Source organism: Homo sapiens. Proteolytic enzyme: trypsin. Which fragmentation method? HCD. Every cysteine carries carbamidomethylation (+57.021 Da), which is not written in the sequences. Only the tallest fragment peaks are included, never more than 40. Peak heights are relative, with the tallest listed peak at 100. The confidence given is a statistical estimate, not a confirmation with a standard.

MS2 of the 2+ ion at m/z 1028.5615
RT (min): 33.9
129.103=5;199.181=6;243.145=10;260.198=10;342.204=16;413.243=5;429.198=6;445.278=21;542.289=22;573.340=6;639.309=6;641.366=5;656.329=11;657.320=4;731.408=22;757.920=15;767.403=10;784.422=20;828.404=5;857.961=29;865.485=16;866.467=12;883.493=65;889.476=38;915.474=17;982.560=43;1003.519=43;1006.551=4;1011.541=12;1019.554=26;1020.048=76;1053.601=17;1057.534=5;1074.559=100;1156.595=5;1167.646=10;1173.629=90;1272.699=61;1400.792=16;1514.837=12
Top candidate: LLDAENKVVANGTGTQGQLK
P(correct): 0.99
Modified residues: none
Elemental formula: C87H150N26O31
Monoisotopic mass: 2055.0960 Da
Precursor mass error: +6.0 ppm
Intensity explained: 96%
Cleavages seen: 14 of 19
Protein: Beta-glucuronidase (GUSB, P08236)
Location: 262-281
Protein's organism: Homo sapiens
Observed mass: 2055.108 Da
Order not shown by the fragments: G12-T13, G14-T15, G17-Q18, L19-K20
Peak assignments: 260.198 y2; 445.278 y4; 573.340 y5; 731.408 y7; 889.476 y9; 1003.519 y10; 1074.559 y11; 1173.629 y12; 1272.699 y13; 1400.792 y14; 1514.837 y15; 757.920 y15 2+; 857.961 y17 2+; 915.474 y18 2+; 342.204 b3; 413.243 b4; 542.289 b5; 656.329 b6; 784.422 b7; 883.493 b8; 982.560 b9; 1053.601 b10; 1167.646 b11; 129.103 y1-H2O; 1057.534 y11-NH3; 1156.595 y12-NH3; 767.403 b7-NH3; 865.485 b8-H2O; 866.467 b8-NH3; 199.181 a2; 1019.554 precursor-H2O 2+; 1020.048 precursor-NH3 2+; 243.145 internal-NK; 429.198 internal-LDAE